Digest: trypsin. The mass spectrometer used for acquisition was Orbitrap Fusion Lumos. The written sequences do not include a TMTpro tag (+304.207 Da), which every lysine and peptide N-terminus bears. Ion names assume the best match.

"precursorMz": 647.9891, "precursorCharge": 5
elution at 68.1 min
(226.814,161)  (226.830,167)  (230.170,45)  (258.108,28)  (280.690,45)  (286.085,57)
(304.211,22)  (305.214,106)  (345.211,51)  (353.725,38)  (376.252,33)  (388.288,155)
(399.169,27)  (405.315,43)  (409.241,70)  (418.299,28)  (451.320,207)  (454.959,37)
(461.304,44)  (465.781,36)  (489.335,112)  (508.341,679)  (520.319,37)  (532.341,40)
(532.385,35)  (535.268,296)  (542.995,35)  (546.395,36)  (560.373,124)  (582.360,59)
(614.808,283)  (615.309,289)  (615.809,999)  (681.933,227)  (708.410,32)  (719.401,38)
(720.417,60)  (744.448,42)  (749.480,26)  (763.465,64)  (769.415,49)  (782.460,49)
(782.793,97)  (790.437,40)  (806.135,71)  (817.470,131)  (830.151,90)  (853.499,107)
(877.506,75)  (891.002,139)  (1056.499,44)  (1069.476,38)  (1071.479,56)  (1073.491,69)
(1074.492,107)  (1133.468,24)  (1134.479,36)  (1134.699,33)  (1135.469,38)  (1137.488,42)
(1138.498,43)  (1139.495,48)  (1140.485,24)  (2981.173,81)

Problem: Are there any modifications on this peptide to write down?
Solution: No, none.

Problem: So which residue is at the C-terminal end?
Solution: Lysine, symbol K.

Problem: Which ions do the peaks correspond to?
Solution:
508.341  y2
681.933  b7^2
451.320  y1
891.002  b11-NH3^2
817.470  b5
560.373  b3
489.335  b2
853.499  b16^3
305.214  tag ion
782.793  b13^3 M+1
806.135  b14^3
763.465  b8^2
782.460  b13^3
719.401  internal GNKD
376.252  b1
258.108  internal DAA
749.480  y5
304.211  y3^2

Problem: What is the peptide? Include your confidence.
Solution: AIAEQLKYTGNKDAAAAVGK
Probability correct: 99%